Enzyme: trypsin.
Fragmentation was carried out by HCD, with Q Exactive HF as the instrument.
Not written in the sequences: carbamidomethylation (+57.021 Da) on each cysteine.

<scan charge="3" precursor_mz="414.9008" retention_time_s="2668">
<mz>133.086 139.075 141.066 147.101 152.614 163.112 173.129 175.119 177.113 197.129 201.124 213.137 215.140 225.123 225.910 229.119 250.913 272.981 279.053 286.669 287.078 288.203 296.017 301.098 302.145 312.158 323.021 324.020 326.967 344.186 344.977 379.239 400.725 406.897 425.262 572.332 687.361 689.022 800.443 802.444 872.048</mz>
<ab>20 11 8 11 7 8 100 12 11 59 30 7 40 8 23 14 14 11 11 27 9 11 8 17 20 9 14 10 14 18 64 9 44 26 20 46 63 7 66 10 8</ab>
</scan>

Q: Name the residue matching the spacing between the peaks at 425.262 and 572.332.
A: It works out to 147.070, which fits phenylalanine (F) (residue mass 147.068).

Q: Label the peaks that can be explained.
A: {"y1": 175.119, "y2": 288.203, "y3": 425.262, "y3^2": 213.137, "y4": 572.332, "y4^2": 286.669, "y5": 687.361, "y5^2": 344.186, "y6": 800.443, "y6^2": 400.725, "b2-H2O": 225.123, "b3-H2O": 312.158, "a2": 215.140, "LS-CO internal": 173.129, "LS internal": 201.124, "LD internal": 229.119}

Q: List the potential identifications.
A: ELSILDFHLR (99%)

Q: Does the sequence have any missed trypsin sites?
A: No, none.

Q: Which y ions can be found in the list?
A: y1, y2, y3, y4, y5 and y6.

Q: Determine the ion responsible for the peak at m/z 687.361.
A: The signal at m/z 687.361 corresponds to y5, namely the last 5 residues (DFHLR), charge 1+.

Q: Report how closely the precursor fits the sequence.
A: That is an error of +3.0 ppm, since the calculated m/z is 414.8996.